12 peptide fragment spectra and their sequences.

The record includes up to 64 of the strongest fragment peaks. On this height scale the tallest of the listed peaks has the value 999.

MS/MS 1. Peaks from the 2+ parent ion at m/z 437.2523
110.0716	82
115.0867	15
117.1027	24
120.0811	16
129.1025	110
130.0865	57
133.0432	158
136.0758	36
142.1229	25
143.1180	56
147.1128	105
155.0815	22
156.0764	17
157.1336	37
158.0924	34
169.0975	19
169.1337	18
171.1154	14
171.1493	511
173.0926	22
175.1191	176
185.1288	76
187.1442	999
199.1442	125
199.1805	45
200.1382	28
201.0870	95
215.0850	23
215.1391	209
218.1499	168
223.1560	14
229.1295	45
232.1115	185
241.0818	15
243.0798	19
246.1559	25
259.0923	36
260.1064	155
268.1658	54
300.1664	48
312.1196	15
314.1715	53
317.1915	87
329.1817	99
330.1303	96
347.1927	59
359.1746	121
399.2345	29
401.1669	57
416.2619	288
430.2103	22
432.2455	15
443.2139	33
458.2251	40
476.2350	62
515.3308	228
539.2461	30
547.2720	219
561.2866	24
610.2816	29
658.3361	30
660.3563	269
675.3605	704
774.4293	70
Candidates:
#1 VVC(cam)VVAAR (99%)
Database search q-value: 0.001; Protein: UDP-glucose:glycoprotein glucosyltransferase (LOC118262403, A0A9R0CUB4)
Peak labels:
- y(6), 675.3605
- a(2), 171.1493
- y(4), 416.2619
- y(5), 515.3308
- y(1), 175.1191
- Imm-C(cam), 133.0432
- b(2), 199.1442
- b(3), 359.1746
- y(3), 317.1915
- y(7), 774.4293
- y(3)-NH3, 300.1664
- y(2)-NH3, 229.1295
- y(1)-NH3, 158.0924
- y(6)-NH3, 658.3361
- y(4)-NH3, 399.2345
- y(2), 246.1559
- int. C(cam)VVA, 430.2103

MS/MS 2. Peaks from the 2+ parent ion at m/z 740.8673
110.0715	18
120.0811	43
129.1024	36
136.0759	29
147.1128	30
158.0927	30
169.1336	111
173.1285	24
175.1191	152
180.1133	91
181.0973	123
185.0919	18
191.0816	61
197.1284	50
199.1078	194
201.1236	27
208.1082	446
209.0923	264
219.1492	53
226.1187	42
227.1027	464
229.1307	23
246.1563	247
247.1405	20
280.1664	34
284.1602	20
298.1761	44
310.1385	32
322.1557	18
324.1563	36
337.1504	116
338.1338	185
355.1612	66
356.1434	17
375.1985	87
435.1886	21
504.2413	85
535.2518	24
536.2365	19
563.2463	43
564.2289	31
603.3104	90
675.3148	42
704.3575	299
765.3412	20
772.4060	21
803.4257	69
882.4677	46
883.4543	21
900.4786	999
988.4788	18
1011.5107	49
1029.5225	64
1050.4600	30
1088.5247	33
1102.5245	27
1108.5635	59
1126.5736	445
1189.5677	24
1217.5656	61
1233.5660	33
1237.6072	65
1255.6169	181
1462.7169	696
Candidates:
#1 QPEPEPVTVEEAR (99%)
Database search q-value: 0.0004
Peak labels:
- y(8), 900.4786
- int. PE, 227.1027
- b(2)-H2O, 208.1082
- y(10), 1126.5736
- y(6), 704.3575
- b(2)-NH3, 209.0923
- y(2), 246.1563
- int. PE-CO, 199.1078
- b(3)-NH3, 338.1338
- y(11), 1255.6169
- y(1), 175.1191
- b(3)-H2O, 337.1504
- int. PV-CO, 169.1336
- y(5), 603.3104
- y(3), 375.1985
- y(4), 504.2413
- y(7), 803.4257
- b(3), 355.1612
- y(11)-H2O, 1237.6072
- y(9), 1029.5225
- b(11)-H2O, 1217.5656
- y(10)-H2O, 1108.5635
- int. PV, 197.1284
- y(9)-H2O, 1011.5107
- y(8)-H2O, 882.4677
- int. PVT, 298.1761
- b(5)-H2O, 563.2463
- b(2), 226.1187
- int. PEP, 324.1563
- int. PVT-H2O, 280.1664
- b(10)-H2O, 1088.5247
- b(5)-NH3, 564.2289
- y(1)-NH3, 158.0927
- int. VT, 201.1236
- int. VT-CO, 173.1285
- y(2)-NH3, 229.1307
- b(4)-NH3, 435.1886
- y(8)-NH3, 883.4543
- int. EPE, 356.1434

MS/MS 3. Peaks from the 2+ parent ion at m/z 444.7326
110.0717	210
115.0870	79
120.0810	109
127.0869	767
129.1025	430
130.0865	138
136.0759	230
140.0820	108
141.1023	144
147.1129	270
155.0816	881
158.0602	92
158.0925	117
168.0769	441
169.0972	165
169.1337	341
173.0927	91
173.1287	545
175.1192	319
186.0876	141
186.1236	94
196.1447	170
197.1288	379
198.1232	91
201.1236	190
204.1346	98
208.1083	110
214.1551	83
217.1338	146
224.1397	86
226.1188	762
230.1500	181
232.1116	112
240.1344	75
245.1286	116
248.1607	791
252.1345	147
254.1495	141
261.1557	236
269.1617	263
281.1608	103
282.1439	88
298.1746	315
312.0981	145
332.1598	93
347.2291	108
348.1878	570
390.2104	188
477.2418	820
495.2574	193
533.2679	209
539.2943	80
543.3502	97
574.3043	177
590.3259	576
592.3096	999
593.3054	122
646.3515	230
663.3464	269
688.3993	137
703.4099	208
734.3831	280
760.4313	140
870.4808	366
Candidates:
#1 GPAAPFSGGK (99%)
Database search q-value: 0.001
Peak labels:
- y(6), 592.3096
- b(2), 155.0816
- y(5)-H2O, 477.2418
- a(2), 127.0869
- b(3), 226.1188
- y(4), 348.1878
- y(1)-H2O, 129.1025
- y(8), 734.3831
- y(1), 147.1129
- y(7), 663.3464
- y(3), 261.1557
- y(5), 495.2574
- y(6)-H2O, 574.3043
- int. PA, 169.0972
- int. PF-CO, 217.1338
- int. PA-CO, 141.1023
- y(1)-NH3, 130.0865
- int. PF, 245.1286
- b(3)-H2O, 208.1083
- Imm-F, 120.0810
- y(2), 204.1346
- y(2)-H2O, 186.1236
- int. PFS, 332.1598
- a(3), 198.1232
- int. PAA, 240.1344

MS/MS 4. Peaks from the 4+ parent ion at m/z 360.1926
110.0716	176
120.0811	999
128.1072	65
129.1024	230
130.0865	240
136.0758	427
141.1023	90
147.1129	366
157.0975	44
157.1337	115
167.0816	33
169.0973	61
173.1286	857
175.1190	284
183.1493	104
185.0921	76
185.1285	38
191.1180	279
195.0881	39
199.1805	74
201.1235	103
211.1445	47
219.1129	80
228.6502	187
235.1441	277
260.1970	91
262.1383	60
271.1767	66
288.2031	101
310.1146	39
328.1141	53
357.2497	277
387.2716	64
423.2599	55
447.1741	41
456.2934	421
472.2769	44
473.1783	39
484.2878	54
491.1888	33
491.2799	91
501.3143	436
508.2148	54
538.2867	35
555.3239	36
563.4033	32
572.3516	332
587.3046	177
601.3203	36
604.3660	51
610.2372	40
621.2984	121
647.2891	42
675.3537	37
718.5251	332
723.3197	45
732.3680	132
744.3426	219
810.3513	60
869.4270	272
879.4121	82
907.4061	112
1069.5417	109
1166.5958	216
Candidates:
#1 SLAPSIHGHDYIK (99%)
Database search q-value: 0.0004
Peak labels:
- a(2), 173.1286
- Imm-Y, 136.0758
- y(1), 147.1129
- y(7), 869.4270
- y(1)-NH3, 130.0865
- y(1)-H2O, 129.1024
- y(10), 1166.5958
- Imm-H, 110.0716
- y(6), 732.3680
- y(9), 1069.5417
- b(2), 201.1235
- y(2), 260.1970
- y(3), 423.2599
- int. HGHD, 447.1741
- int. GHD, 310.1146
- int. GHDY, 473.1783
- y(4), 538.2867

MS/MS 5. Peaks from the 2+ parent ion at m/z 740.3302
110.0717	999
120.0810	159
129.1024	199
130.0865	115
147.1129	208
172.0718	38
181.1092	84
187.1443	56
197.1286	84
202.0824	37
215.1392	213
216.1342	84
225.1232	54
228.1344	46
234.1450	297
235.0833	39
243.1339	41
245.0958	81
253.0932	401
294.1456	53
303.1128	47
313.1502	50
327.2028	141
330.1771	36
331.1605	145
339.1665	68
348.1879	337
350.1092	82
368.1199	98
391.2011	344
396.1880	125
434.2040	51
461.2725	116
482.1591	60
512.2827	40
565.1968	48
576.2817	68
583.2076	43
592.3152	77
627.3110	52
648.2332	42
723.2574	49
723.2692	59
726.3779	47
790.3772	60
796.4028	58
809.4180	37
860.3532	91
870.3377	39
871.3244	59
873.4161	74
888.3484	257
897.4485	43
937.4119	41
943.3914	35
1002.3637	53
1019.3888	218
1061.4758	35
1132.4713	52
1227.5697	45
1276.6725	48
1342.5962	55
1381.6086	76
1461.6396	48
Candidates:
#1 HDDNTTGFMINSK (99%)
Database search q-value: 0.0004
Peak labels:
- Imm-H, 110.0717
- b(2), 253.0932
- y(3), 348.1879
- y(2), 234.1450
- b(8), 888.3484
- b(9), 1019.3888
- y(1), 147.1129
- y(1)-H2O, 129.1024
- Imm-F, 120.0810
- y(3)-NH3, 331.1605
- y(4), 461.2725
- y(1)-NH3, 130.0865
- b(3), 368.1199
- a(8), 860.3532
- y(2)-H2O, 216.1342
- b(3)-H2O, 350.1092
- y(5), 592.3152
- b(4), 482.1591
- b(7)-H2O, 723.2692
- b(8)-NH3, 871.3244
- y(7), 796.4028
- y(12), 1342.5962
- b(9)-NH3, 1002.3637
- b(10), 1132.4713
- b(5)-H2O, 565.1968
- int. IN, 228.1344
- y(11), 1227.5697
- b(5), 583.2076
- y(8), 897.4485
- b(8)-H2O, 870.3377
- b(2)-H2O, 235.0833
- int. NS, 202.0824
- y(3)-H2O, 330.1771

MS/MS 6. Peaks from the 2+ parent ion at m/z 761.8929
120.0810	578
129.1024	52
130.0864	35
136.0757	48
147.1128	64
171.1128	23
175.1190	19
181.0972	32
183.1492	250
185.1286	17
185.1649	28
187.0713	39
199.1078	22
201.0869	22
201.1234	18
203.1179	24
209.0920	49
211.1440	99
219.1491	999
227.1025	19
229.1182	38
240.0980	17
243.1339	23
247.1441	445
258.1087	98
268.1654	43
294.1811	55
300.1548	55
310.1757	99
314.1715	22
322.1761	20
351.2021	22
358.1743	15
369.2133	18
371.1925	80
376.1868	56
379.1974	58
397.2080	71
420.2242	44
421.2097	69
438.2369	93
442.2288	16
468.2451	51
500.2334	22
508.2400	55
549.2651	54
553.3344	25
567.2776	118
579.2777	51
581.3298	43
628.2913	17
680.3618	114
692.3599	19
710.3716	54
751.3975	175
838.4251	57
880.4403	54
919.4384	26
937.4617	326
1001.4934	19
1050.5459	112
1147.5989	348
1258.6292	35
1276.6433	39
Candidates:
#1 FVEPLGEALEQYK (99%)
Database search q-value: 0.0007; Protein: DNA polymerase epsilon subunit 3 (LOC118276818, A0A2H1VXU8)
Peak labels:
- a(2), 219.1491
- Imm-F, 120.0810
- b(2), 247.1441
- y(10), 1147.5989
- y(8), 937.4617
- int. PL-CO, 183.1492
- y(6), 751.3975
- y(4), 567.2776
- y(5), 680.3618
- y(9), 1050.5459
- int. PL, 211.1440
- y(2), 310.1757
- int. EQ, 258.1087
- y(3), 438.2369
- int. LEQ, 371.1925
- int. EPLG, 397.2080
- y(3)-NH3, 421.2097
- y(1), 147.1128
- b(3), 376.1868
- int. LGE, 300.1548
- y(4)-H2O, 549.2651
- y(7), 880.4403
- y(1)-H2O, 129.1024
- int. PLGEA, 468.2451
- int. EP-H2O, 209.0920
- Imm-Y, 136.0757
- y(3)-H2O, 420.2242
- int. PLGEAL, 581.3298
- int. PLG, 268.1654
- y(11), 1276.6433
- int. GE, 187.0713
- int. VE, 229.1182
- y(1)-NH3, 130.0864
- y(11)-H2O, 1258.6292
- int. LE, 243.1339
- int. LG, 171.1128
- int. EA, 201.0869
- int. EAL, 314.1715
- int. EP-CO, 199.1078
- int. EP, 227.1025
- int. VE-CO, 201.1234
- int. AL, 185.1286
- int. EQ-H2O, 240.0980
- int. ALEQ, 442.2288
- b(3)-H2O, 358.1743

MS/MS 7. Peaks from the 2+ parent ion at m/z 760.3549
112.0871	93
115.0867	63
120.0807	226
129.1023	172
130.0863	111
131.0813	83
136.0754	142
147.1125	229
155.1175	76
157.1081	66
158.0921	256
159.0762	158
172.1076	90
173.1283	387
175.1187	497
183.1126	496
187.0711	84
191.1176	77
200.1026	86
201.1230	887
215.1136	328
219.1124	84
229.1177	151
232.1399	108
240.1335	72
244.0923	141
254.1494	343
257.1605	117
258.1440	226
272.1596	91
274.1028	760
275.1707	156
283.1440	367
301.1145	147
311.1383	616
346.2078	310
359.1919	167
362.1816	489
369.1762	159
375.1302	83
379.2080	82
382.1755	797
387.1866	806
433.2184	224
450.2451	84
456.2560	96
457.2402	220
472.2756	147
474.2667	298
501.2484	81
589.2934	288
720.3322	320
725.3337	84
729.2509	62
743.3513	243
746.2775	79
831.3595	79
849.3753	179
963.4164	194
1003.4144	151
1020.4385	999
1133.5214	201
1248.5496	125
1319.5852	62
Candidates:
#1 LSADIGNEMDQAQK (99%)
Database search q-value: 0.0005
Peak labels:
- y(9), 1020.4385
- b(2), 201.1230
- b(4), 387.1866
- int. SAD, 274.1028
- b(2)-H2O, 183.1126
- a(2), 173.1283
- b(3)-H2O, 254.1494
- y(6), 720.3322
- y(3), 346.2078
- y(4), 474.2667
- y(5), 589.2934
- y(1), 147.1125
- y(2)-NH3, 258.1440
- y(4)-NH3, 457.2402
- y(10), 1133.5214
- y(8), 963.4164
- y(7), 849.3753
- y(1)-H2O, 129.1023
- a(4), 359.1919
- b(4)-H2O, 369.1762
- int. SA, 159.0762
- y(2), 275.1707
- int. DI, 229.1177
- y(9)-NH3, 1003.4144
- int. GNE, 301.1145
- int. NE, 244.0923
- y(11), 1248.5496
- y(2)-H2O, 257.1605
- y(1)-NH3, 130.0863
- y(4)-H2O, 456.2560
- b(3), 272.1596
- int. QA-CO, 172.1076
- int. QA, 200.1026
- int. AD, 187.0711
- int. SA-CO, 131.0813
- int. NEM, 375.1302
- y(7)-H2O, 831.3595
- y(12), 1319.5852

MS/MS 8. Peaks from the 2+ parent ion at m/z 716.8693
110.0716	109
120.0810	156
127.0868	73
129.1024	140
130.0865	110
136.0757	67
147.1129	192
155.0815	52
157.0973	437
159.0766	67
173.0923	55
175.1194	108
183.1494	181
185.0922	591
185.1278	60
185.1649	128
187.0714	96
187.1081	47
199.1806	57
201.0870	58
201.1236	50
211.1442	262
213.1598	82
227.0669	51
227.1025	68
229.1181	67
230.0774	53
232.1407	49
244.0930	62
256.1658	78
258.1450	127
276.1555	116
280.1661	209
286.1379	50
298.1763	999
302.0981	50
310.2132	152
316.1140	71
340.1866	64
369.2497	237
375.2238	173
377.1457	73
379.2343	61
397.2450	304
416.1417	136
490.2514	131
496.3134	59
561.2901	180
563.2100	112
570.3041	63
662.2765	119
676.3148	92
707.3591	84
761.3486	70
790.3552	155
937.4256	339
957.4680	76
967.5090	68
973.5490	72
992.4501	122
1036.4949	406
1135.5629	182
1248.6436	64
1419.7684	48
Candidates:
#1 SPLVVFNDADVEK (99%)
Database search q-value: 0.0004
Peak labels:
- b(3), 298.1763
- b(2), 185.0922
- a(2), 157.0973
- y(9), 1036.4949
- y(8), 937.4256
- b(4), 397.2450
- int. PL, 211.1442
- a(4), 369.2497
- b(3)-H2O, 280.1661
- y(1), 147.1129
- y(10), 1135.5629
- int. PL-CO, 183.1494
- y(5), 561.2901
- y(3), 375.2238
- Imm-F, 120.0810
- y(7), 790.3552
- int. PLV, 310.2132
- y(1)-H2O, 129.1024
- int. NDAD, 416.1417
- y(4), 490.2514
- int. LV-CO, 185.1649
- y(2)-H2O, 258.1450
- y(2), 276.1555
- y(1)-NH3, 130.0865
- int. DA, 187.0714
- y(6), 676.3148
- int. LV, 213.1598
- int. FND, 377.1457
- int. DA-CO, 159.0766
- int. VE, 229.1181
- y(11), 1248.6436
- b(4)-H2O, 379.2343
- b(5), 496.3134
- int. ND, 230.0774
- int. DAD, 302.0981
- int. VE-CO, 201.1236
- int. ADV, 286.1379

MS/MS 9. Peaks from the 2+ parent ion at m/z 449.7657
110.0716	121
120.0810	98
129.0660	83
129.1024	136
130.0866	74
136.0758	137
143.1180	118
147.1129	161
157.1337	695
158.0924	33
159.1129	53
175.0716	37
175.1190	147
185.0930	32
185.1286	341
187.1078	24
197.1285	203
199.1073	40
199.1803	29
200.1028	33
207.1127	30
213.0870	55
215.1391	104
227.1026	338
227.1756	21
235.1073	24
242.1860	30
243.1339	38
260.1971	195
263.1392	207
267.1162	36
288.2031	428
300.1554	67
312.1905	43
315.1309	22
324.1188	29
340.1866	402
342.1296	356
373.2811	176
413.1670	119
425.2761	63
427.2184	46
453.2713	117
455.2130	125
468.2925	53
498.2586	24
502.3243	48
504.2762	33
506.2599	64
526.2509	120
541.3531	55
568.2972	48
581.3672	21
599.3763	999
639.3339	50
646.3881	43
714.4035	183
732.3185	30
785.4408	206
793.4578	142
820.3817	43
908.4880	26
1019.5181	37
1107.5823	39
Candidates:
#1 LADPEILK (99%)
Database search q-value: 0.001
Peak labels:
- y(5), 599.3763
- a(2), 157.1337
- int. PEI, 340.1866
- int. DPE, 342.1296
- b(2), 185.1286
- int. PE, 227.1026
- y(7), 785.4408
- y(2), 260.1971
- y(6), 714.4035
- y(3), 373.2811
- y(1), 147.1129
- y(1)-H2O, 129.1024
- int. DPEI, 455.2130
- b(5), 526.2509
- int. ADPE, 413.1670
- int. PEIL, 453.2713
- int. EI-CO, 215.1391
- y(1)-NH3, 130.0866
- b(3), 300.1554
- int. DP, 213.0870
- b(6), 639.3339
- y(4), 502.3243
- int. PE-CO, 199.1073
- int. EI, 243.1339
- int. DP-CO, 185.0930
- y(2)-H2O, 242.1860
- int. DPE-H2O, 324.1188
- int. IL-CO, 199.1803
- a(5), 498.2586
- int. IL, 227.1756
- y(5)-H2O, 581.3672

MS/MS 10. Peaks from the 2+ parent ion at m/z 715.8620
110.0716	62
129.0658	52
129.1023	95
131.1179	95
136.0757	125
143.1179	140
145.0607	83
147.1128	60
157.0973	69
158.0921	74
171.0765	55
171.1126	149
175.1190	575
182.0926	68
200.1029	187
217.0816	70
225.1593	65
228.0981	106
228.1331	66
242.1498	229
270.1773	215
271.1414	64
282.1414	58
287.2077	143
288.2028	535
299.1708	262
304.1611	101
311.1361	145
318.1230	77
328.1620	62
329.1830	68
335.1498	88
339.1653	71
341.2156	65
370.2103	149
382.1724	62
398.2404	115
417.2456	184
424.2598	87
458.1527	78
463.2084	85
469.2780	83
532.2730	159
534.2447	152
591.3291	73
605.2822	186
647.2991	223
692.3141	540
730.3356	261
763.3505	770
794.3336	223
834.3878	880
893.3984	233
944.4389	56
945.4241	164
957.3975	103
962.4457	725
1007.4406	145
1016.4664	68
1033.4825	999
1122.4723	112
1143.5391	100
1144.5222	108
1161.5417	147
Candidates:
#1 VGLQAQAASAAQC(cam)R (99%)
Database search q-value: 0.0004
Peak labels:
- y(10), 1033.4825
- y(8), 834.3878
- y(7), 763.3505
- y(9), 962.4457
- y(1), 175.1190
- y(6), 692.3141
- int. GLQ, 299.1708
- int. LQ, 242.1498
- int. QA, 200.1029
- y(5), 605.2822
- y(9)-NH3, 945.4241
- y(4), 534.2447
- int. GLQA, 370.2103
- int. GL, 171.1126
- y(11), 1161.5417
- int. GL-CO, 143.1179
- b(4), 398.2404
- y(11)-NH3, 1144.5222
- y(11)-H2O, 1143.5391
- a(2), 129.1023
- y(2), 335.1498
- y(3), 463.2084
- b(5), 469.2780
- y(2)-NH3, 318.1230
- y(1)-NH3, 158.0921
- b(2), 157.0973
- y(10)-NH3, 1016.4664
- int. AQA, 271.1414
- int. QAQ, 328.1620
- y(9)-H2O, 944.4389

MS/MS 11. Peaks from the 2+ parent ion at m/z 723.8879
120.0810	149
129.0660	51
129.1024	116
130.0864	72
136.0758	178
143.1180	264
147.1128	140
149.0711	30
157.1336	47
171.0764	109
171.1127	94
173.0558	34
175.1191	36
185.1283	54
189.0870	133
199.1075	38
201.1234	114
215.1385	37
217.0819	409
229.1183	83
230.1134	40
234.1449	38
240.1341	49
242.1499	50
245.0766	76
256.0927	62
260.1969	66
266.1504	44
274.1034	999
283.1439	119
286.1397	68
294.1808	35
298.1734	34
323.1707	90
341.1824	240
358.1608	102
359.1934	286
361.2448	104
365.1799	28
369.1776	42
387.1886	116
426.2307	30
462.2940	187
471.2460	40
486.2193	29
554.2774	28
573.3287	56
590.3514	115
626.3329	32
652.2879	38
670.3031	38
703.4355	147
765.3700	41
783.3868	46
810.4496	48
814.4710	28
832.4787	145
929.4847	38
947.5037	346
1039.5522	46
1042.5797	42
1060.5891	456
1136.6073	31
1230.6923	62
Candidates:
#1 TDGILDELQTTLK (99%)
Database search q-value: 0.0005
Peak labels:
- b(3), 274.1034
- y(9), 1060.5891
- b(2), 217.0819
- y(8), 947.5037
- a(4), 359.1934
- int. GI-CO, 143.1180
- y(4), 462.2940
- y(6), 703.4355
- y(7), 832.4787
- y(1), 147.1128
- a(2), 189.0870
- b(4), 387.1886
- y(1)-H2O, 129.1024
- y(5), 590.3514
- int. LD-CO, 201.1234
- y(3), 361.2448
- int. LDE, 358.1608
- int. GI, 171.1127
- int. LD, 229.1183
- int. DE, 245.0766
- y(1)-NH3, 130.0864
- int. DGI, 286.1397
- y(2), 260.1969
- b(3)-H2O, 256.0927
- y(11), 1230.6923
- y(5)-NH3, 573.3287
- int. LQ, 242.1499
- b(4)-H2O, 369.1776
- y(9)-H2O, 1042.5797
- int. QT, 230.1134
- int. ILDE, 471.2460
- int. TL, 215.1385
- int. DG, 173.0558
- int. DELQ, 486.2193
- y(7)-H2O, 814.4710

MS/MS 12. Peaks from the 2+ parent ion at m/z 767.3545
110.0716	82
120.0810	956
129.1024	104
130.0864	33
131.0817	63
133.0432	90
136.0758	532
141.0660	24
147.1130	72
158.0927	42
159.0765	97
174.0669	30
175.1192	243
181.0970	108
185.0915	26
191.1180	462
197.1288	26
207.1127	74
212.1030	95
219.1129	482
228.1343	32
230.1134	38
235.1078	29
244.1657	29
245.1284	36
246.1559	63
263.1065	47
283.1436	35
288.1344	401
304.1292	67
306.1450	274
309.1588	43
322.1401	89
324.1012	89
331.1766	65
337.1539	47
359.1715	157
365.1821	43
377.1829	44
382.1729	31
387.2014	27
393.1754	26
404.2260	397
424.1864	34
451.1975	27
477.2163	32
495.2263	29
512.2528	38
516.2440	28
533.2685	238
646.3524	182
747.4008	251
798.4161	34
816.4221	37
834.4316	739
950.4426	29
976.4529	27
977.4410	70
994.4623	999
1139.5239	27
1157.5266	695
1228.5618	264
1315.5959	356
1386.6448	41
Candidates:
#1 FASAYC(cam)STIEGTAR (99%)
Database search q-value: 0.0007
Peak labels:
- y(9), 994.4623
- Imm-F, 120.0810
- y(8), 834.4316
- y(10), 1157.5266
- Imm-Y, 136.0758
- b(2), 219.1129
- a(2), 191.1180
- b(3)-H2O, 288.1344
- y(4), 404.2260
- y(12), 1315.5959
- b(3), 306.1450
- y(11), 1228.5618
- y(7), 747.4008
- y(1), 175.1192
- y(5), 533.2685
- y(6), 646.3524
- b(4)-H2O, 359.1715
- int. AS, 159.0765
- int. ASA-H2O, 212.1030
- Imm-C(cam), 133.0432
- int. YC(cam), 324.1012
- int. SAY, 322.1401
- int. AY-CO, 207.1127
- y(9)-NH3, 977.4410
- int. SAY-H2O, 304.1292
- y(2), 246.1559
- int. AS-CO, 131.0817
- b(4), 377.1829
- y(1)-NH3, 158.0927
- y(13), 1386.6448
- int. ASA, 230.1134
- y(8)-H2O, 816.4221
- int. AY, 235.1078
- y(5)-NH3, 516.2440
- y(9)-H2O, 976.4529
- y(4)-NH3, 387.2014
- y(10)-H2O, 1139.5239
- int. ASAY, 393.1754
- int. AS-H2O, 141.0660

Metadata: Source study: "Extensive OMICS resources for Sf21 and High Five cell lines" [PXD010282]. The study's record names Spodoptera frugiperda and Trichoplusia ni. Peptides were generated by digestion with trypsin. Processing: isotope clusters collapsed and converted to charge 1; other peaks left as measured.